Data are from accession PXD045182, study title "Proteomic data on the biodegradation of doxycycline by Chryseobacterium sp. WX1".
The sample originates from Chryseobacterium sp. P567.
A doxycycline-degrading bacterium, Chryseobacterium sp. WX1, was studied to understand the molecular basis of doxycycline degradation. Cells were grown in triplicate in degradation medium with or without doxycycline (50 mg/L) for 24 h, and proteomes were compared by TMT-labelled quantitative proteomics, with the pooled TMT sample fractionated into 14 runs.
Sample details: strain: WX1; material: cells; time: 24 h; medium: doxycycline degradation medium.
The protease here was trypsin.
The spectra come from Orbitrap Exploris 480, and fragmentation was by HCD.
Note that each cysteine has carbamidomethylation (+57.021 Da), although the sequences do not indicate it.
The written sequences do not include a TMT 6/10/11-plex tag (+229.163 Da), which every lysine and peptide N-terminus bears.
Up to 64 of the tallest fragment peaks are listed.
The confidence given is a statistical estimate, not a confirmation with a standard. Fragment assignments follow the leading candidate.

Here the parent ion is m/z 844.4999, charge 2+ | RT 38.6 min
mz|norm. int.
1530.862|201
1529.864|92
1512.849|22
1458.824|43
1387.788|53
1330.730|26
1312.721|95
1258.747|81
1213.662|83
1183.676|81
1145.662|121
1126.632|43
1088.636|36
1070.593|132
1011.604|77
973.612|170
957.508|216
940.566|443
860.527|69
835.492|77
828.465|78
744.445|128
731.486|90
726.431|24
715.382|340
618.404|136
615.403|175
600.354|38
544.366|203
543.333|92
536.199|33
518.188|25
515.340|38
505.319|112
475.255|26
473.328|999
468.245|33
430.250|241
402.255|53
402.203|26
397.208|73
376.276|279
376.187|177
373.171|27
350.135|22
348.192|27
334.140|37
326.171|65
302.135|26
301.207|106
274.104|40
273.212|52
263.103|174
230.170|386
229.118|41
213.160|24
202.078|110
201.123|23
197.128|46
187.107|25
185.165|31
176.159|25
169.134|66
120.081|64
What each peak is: [(230.170, "intact tag"), (273.212, "a1"), (301.207, "b1"), (376.276, "y1"), (402.255, "a2"), (430.250, "b2"), (505.319, "y2"), (515.340, "a3"), (543.333, "b3"), (600.354, "b4"), (618.404, "y3"), (715.382, "b5"), (731.486, "y4"), (828.465, "b6"), (835.492, "precursor-18(2+)"), (860.527, "y5"), (957.508, "b7"), (973.612, "y6"), (1070.593, "b8"), (1088.636, "y7"), (1145.662, "y8"), (1183.676, "b9"), (1258.747, "y9"), (1312.721, "b10"), (1387.788, "y10")]
Interpretation: AEIGDIEILEK (prob. 0.99)
Chemical formula: C70[13C]8H132N14[15N]2O24 | Intensity explained: 45% | Backbone bonds with an ion: 10 of 10 | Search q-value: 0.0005 | Precursor neutral mass: 1686.985 Da | Order taken from the database: none